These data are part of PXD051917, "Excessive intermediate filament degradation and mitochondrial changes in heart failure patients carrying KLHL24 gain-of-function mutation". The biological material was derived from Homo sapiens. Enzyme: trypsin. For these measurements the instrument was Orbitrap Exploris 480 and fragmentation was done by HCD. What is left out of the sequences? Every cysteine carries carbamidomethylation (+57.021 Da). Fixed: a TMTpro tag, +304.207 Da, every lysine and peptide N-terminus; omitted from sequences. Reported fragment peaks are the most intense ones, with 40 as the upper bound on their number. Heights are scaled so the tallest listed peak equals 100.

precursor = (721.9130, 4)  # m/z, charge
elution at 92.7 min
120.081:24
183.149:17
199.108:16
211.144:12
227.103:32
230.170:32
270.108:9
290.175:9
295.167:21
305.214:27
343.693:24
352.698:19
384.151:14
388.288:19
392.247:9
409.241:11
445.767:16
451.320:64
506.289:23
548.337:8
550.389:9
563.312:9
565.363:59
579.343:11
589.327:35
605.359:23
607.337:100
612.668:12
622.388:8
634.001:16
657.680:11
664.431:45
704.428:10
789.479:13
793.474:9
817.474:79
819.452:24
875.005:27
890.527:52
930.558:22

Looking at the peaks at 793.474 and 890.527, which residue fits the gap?
The peaks are 97.053 apart, matching proline (P) with residue mass 97.053.

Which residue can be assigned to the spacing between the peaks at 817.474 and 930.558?
Delta = 113.084; match: leucine or isoleucine (L/I) (residue mass 113.084).

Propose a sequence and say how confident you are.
{"SNTPILVDGKDVM[+15.9949]PEVNK": "near certain"}

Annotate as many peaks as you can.
607.34: b3
817.47: b5
451.32: y1
565.36: y2
890.53: y5
664.43: y3
589.33: b3-H2O
227.10: int PE
305.21: cleaved tag
875.01: b11²⁺
506.29: b2
605.36: int DGK
930.56: b6
183.15: int PI-CO
199.11: int TP
445.77: y5²⁺
789.48: a5
211.14: int PI
579.34: a3
704.43: int VDGK
392.25: b1
793.47: y4
548.34: y2-NH3

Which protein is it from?
Glucose-6-phosphate isomerase (GPI, P06744), residues 107 to 124.